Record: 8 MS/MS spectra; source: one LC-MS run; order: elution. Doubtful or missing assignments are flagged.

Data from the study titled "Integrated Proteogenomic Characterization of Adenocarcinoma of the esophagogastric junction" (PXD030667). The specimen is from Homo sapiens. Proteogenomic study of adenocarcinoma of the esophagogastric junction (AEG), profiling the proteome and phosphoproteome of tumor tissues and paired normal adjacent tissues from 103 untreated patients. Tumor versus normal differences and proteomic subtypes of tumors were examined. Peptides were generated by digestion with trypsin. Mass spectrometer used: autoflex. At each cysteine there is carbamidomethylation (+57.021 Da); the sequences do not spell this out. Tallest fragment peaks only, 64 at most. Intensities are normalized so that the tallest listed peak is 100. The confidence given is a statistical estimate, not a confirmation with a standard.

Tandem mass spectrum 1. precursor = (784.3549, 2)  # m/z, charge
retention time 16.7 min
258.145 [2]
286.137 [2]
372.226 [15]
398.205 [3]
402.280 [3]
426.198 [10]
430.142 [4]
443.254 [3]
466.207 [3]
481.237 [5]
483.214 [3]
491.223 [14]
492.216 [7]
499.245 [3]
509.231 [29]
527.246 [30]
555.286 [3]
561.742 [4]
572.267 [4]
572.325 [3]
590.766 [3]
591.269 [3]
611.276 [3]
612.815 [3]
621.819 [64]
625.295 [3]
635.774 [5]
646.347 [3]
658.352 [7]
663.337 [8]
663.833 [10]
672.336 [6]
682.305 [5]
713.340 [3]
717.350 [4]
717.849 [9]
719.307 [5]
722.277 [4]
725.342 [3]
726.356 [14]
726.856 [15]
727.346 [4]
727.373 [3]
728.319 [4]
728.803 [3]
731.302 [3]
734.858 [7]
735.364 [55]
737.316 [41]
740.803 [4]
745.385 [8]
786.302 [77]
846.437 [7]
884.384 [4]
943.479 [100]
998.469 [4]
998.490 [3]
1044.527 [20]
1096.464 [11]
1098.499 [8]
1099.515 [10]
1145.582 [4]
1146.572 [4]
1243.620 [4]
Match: GST[Phospho]PTTPTSSQAPQK (probable, 90%) or GS[Phospho]TPTTPTSSQAPQK (unlikely, 10%)
Mods: phosphorylation on T3; Calculated mass: 1566.6927 Da; Cleavages seen: 9 of 14; Source protein: Nuclear pore complex protein Nup214 (NUP214, P35658); Organism: Homo sapiens
Assigned peaks, assuming the first: {"y3": 372.226, "y4": 443.254, "y6": 658.352, "y7": 745.385, "y8": 846.437, "y9": 943.479, "y10": 1044.527, "y11": 1145.582, "y12^2": 621.819, "b7": 722.277, "y2-17": 258.145, "y7-18": 727.373, "y12-18^2": 612.815, "y13-98^2": 663.337, "b5-98": 426.198, "b6-98": 527.246, "b8-98": 725.342, "b12-98": 1098.499, "prec-98^2": 735.364, "internal PTSSQA": 572.267, "y13-98^2 13C": 663.833}

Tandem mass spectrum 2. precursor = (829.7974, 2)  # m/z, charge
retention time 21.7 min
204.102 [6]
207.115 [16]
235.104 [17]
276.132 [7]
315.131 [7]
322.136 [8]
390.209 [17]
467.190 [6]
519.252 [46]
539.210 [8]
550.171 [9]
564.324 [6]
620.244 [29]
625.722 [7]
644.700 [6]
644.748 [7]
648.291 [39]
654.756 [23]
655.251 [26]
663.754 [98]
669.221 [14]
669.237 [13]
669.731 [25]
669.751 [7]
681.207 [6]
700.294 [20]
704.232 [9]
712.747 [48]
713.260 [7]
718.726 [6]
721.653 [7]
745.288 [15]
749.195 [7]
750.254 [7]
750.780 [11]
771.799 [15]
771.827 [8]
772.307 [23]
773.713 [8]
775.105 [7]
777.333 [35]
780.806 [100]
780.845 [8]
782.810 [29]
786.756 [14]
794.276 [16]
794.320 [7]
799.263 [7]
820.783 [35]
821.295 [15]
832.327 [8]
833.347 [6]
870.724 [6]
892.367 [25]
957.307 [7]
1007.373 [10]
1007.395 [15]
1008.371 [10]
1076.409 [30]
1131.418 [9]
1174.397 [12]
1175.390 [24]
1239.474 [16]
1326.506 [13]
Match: AYSYS[Phospho]DDEEETNR (confident, 99%)
Mods: phosphorylation on S5; Calculated mass: 1657.5781 Da; Cleavages seen: 10 of 12; Source protein: DENN domain-containing protein 4C (DENND4C, Q5VZ89); Organism: Homo sapiens
Assigned peaks: {"y3": 390.209, "y4": 519.252, "y5": 648.291, "y6": 777.333, "y7": 892.367, "y8": 1007.395, "y9": 1174.397, "y10^2": 669.237, "y11^2": 712.747, "y12^2": 794.276, "b2": 235.104, "b3": 322.136, "y9-98": 1076.409, "y10-98": 1239.474, "y10-98^2": 620.244, "y11-98": 1326.506, "y11-98^2": 663.754, "y11-17^2": 704.232, "y12-98^2": 745.288, "b4-18": 467.190, "a2": 207.115, "prec-98^2": 780.806, "prec-18^2": 820.783, "prec-17^2": 821.295}

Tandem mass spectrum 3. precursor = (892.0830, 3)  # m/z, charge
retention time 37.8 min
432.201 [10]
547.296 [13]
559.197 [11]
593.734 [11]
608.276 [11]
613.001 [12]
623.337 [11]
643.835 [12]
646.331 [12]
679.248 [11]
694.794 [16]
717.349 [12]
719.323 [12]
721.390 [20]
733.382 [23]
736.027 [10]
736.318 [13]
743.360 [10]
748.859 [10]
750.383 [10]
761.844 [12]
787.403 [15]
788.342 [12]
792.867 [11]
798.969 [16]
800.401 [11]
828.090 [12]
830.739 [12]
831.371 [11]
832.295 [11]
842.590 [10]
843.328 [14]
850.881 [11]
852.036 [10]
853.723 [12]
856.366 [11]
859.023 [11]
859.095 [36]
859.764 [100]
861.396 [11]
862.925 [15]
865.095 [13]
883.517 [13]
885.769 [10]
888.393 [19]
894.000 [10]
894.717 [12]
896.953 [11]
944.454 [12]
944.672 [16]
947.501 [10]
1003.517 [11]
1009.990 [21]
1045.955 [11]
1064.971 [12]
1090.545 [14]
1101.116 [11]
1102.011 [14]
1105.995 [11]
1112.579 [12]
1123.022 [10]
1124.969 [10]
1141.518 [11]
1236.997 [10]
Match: S[Phospho]KSFDYGNLSHAPVSGAAASTVSPSR selected as M+1 (possible, 40%) or SKSFDYGNLS[Phospho]HAPVSGAAASTVSPSR selected as M+1 (unlikely, 10%) or SKS[Phospho]FDYGNLSHAPVSGAAASTVSPSR selected as M+1 (unlikely, 5%)
Assigned peaks, assuming the first: {"y7": 733.382, "y11": 1003.517, "y12": 1090.545, "y14^2": 643.835, "b21^2": 1064.971, "y8-17": 787.403, "b14-98^2": 743.360, "b22-17^2": 1105.995, "prec-98^3": 859.095}

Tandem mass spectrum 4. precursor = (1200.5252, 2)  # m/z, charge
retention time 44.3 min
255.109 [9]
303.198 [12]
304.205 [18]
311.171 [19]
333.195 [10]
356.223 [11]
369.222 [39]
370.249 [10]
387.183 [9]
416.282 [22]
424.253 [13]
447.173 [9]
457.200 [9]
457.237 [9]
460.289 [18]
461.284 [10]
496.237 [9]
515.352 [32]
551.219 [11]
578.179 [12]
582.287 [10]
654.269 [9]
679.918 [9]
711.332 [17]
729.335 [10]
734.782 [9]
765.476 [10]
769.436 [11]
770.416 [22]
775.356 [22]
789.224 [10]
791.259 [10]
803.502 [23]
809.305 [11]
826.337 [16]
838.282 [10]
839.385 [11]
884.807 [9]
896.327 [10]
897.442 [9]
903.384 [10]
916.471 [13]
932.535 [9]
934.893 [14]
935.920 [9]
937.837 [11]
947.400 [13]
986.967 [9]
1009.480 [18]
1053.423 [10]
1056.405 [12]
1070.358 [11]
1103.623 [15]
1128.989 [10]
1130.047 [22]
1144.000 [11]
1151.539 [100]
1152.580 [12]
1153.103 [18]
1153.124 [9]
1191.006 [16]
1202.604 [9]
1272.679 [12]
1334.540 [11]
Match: AGSS[Phospho]PSLEQDDGDEETSVVIVGK selected as M+1 (unlikely, 35%) or AGSSPSLEQDDGDEETS[Phospho]VVIVGK selected as M+1 (unlikely, 20%) or AGSSPSLEQDDGDEET[Phospho]SVVIVGK selected as M+1 (unlikely, 15%) or AGSSPS[Phospho]LEQDDGDEETSVVIVGK selected as M+1 (unlikely, 10%)
Assigned peaks, assuming the first: {"y3": 303.198, "y4": 416.282, "y5": 515.352, "b8": 809.305, "b7-98": 582.287, "b8-98": 711.332, "b9-98": 839.385, "prec-18^2": 1191.006}

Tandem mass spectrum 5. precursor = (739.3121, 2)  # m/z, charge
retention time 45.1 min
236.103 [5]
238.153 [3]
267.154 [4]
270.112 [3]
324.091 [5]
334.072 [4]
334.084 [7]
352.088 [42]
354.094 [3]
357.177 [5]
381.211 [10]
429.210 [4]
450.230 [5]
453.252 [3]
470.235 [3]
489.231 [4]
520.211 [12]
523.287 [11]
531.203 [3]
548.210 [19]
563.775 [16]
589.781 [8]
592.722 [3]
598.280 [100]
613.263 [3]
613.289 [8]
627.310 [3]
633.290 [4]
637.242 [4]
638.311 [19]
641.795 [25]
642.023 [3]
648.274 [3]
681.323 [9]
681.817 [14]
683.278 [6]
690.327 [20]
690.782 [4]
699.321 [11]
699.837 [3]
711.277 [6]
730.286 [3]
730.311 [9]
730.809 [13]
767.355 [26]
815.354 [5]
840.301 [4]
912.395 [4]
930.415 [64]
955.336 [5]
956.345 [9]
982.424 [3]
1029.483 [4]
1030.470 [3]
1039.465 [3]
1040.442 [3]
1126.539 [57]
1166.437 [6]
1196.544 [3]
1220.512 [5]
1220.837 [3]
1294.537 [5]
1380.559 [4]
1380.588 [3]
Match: PSS[Phospho]PVYEDAASFK (confident, 98%)
Mods: phosphorylation on S3; Calculated mass: 1476.6174 Da; Cleavages seen: 8 of 12; Source protein: Src substrate cortactin (CTTN, Q14247); Organism: Homo sapiens
Assigned peaks: {"y3": 381.211, "y5": 523.287, "y6": 638.311, "y7": 767.355, "y8": 930.415, "y9": 1029.483, "y10": 1126.539, "y10^2": 563.775, "y12": 1380.559, "y12^2": 690.782, "b3": 352.088, "b5": 548.210, "b6": 711.277, "b7": 840.301, "b8": 955.336, "y8-18": 912.395, "y11-98^2": 598.280, "y12-98^2": 641.795, "b3-18": 334.084, "b5-98": 450.230, "b6-98": 613.289, "b11-18": 1166.437, "a3": 324.091, "a5": 520.211, "a6": 683.278, "prec-98^2": 690.327, "prec-18^2": 730.311, "prec-17^2": 730.809, "internal PVYE": 489.231}

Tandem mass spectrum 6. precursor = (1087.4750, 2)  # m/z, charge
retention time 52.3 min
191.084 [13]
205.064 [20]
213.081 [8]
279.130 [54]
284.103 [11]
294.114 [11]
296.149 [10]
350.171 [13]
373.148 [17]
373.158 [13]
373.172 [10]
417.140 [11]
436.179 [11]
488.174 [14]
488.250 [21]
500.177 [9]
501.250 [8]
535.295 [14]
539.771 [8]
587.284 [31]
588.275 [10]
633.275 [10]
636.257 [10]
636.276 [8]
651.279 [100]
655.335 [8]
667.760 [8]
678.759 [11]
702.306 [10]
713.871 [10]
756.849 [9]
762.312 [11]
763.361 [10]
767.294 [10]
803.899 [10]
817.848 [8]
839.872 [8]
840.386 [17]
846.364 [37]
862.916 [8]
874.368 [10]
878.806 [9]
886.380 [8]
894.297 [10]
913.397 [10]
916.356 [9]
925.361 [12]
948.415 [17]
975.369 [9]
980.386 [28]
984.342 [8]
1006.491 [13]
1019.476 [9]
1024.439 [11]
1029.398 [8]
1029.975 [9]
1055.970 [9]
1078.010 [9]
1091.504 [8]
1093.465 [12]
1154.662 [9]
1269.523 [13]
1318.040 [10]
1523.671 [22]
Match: TKHS[Phospho]VESMITTLDPGM[Oxidation]APY (possible, 45%) or T[Phospho]KHSVESMITTLDPGM[Oxidation]APY (possible, 40%)
Source protein: Protein PRRC1 (PRRC1, Q96M27); Organism: Homo sapiens
Assigned peaks, assuming the first: {"y2": 279.130, "y3": 350.171, "y6": 651.279, "b5": 633.275, "b6": 762.312, "b8": 980.386, "b9": 1093.465, "b13": 1523.671, "b17^2": 948.415, "y7-64": 702.306, "b5-98": 535.295, "internal DPGM[Oxidation]": 417.140}

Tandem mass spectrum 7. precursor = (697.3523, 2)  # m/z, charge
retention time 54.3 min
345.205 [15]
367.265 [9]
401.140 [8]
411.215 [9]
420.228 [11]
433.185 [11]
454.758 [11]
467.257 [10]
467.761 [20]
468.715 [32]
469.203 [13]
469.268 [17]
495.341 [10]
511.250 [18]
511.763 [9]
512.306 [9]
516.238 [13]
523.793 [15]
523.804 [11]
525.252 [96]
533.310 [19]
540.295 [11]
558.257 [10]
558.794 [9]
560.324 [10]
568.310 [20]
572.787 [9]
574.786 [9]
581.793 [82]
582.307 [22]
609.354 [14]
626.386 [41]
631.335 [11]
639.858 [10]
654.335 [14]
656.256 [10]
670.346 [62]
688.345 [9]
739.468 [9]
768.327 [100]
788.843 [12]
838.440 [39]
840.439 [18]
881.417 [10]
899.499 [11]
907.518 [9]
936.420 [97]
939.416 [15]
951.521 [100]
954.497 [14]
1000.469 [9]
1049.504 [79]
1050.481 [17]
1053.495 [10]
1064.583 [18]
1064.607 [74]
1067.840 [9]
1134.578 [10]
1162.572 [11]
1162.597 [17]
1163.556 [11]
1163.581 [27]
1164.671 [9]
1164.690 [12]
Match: TS[Phospho]RTEIPALLVN (possible, 55%) or TSRT[Phospho]EIPALLVN (unlikely, 25%) or T[Phospho]SRTEIPALLVN (unlikely, 20%)
Source protein: Nuclear receptor-interacting protein 2 (NRIP2, Q9BQI9); Organism: Homo sapiens
Assigned peaks, assuming the first: {"y6": 626.386, "y7": 739.468, "b6": 768.327, "b8": 936.420, "b8^2": 468.715, "b9": 1049.504, "b9^2": 525.252, "b10": 1162.597, "b10^2": 581.793, "b11^2": 631.335, "y5-17": 512.306, "y6-17": 609.354, "b6-98": 670.346, "b8-98": 838.440, "b9-98": 951.521, "b10-98": 1064.607, "b10-18^2": 572.787, "prec-18^2": 688.345}

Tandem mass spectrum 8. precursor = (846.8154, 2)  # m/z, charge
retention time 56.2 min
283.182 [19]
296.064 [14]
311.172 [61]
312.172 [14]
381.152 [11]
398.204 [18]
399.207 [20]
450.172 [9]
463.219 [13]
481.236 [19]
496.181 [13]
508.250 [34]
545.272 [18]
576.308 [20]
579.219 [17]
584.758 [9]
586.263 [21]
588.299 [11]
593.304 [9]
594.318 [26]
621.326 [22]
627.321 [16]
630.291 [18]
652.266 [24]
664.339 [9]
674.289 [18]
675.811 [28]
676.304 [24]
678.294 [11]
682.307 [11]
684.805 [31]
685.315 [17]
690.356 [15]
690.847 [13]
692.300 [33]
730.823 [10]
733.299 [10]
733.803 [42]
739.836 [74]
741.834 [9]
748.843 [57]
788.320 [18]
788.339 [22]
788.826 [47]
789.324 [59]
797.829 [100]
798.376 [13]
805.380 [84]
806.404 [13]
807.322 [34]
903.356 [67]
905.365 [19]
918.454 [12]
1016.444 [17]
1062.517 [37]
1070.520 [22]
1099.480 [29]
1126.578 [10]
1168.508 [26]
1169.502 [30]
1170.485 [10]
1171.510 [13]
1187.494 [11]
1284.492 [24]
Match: AGS[Phospho]IST[Phospho]LDS[Phospho]LDFAR (probable, 85%) or AGS[Phospho]IS[Phospho]TLDS[Phospho]LDFAR (unlikely, 5%)
Mods: phosphorylation on S3, phosphorylation on T6 and phosphorylation on S9; Calculated mass: 1691.6246 Da; Cleavages seen: 7 of 13; Source protein: RAB11-binding protein RELCH (RELCH, Q9P260); Organism: Homo sapiens
Assigned peaks, assuming the first: {"y4": 508.250, "y6": 788.339, "y7": 903.356, "y8": 1016.444, "y10": 1284.492, "b3": 296.064, "b5": 496.181, "y6-98": 690.356, "y7-98": 805.380, "y9-98": 1099.480, "y12-98^2": 733.803, "b4-98": 311.172, "b5-98": 398.204, "b6-98": 579.219, "b7-98": 692.300, "b8-98": 807.322, "prec-98^2": 797.829}